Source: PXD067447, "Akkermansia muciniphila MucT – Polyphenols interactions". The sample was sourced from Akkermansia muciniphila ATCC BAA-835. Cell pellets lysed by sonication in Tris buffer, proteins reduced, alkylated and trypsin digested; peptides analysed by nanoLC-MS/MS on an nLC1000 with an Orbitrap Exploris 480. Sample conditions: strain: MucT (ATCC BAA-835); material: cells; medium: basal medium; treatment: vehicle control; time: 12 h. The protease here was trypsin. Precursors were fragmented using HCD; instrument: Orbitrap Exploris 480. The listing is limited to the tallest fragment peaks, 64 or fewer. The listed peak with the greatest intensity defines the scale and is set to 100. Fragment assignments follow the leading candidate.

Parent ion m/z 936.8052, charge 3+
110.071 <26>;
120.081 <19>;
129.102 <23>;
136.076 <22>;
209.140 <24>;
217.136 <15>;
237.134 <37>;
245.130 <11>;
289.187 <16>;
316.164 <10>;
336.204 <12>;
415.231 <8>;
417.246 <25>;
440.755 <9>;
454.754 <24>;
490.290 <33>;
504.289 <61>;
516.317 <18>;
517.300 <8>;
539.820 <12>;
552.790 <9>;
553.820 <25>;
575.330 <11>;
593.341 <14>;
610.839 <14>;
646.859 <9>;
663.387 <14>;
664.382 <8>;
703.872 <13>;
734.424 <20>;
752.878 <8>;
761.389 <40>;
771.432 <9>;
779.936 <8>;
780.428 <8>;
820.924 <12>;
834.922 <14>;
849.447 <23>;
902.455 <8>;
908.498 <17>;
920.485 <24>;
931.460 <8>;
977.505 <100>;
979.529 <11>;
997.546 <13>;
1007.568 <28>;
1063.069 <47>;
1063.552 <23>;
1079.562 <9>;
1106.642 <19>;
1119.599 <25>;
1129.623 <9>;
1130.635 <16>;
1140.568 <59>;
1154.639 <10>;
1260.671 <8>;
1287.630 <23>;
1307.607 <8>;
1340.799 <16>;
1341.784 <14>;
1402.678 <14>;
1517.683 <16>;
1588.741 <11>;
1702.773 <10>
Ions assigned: 289.19 = y3; 417.25 = y4; 516.32 = y5; 663.39 = y6; 734.42 = y7; 849.45 = y8; 920.49 = y9; 977.51 = y10; 1140.57 = y11; 1287.63 = y12; 1402.68 = y13; 1517.68 = y14; 1588.74 = y15; 1702.77 = y16; 237.13 = b2; 336.20 = b3; 593.34 = b5; 908.50 = b8; 454.75 = b8^2; 1007.57 = b9; 504.29 = b9^2; 1106.64 = b10; 553.82 = b10^2; 610.84 = b11^2; 703.87 = b13^2; 761.39 = b14^2; 834.92 = b15^2; 129.10 = y1-H2O; 575.33 = b5-H2O; 752.88 = b14-NH3^2; 209.14 = a2; 217.14 = PF-CO internal; 245.13 = PF internal; 316.16 = PFA internal; 415.23 = PFAV internal; 110.07 = imm. H; 120.08 = imm. F; 136.08 = imm. Y
Rank 1: HVVKEPFAVVNADDFYGADAFVQAAK
Assignment confidence: 99%
PTMs: none | Formula: C130H190N32O38 | Calculated mass: 2807.3919 Da | Error: +0.7 ppm | Intensity explained: 71% | Bond coverage: 19 of 25 | Organism: Akkermansia muciniphila | Order not shown by the fragments: H1-V2, K4-E5, P6-A8, A24-K26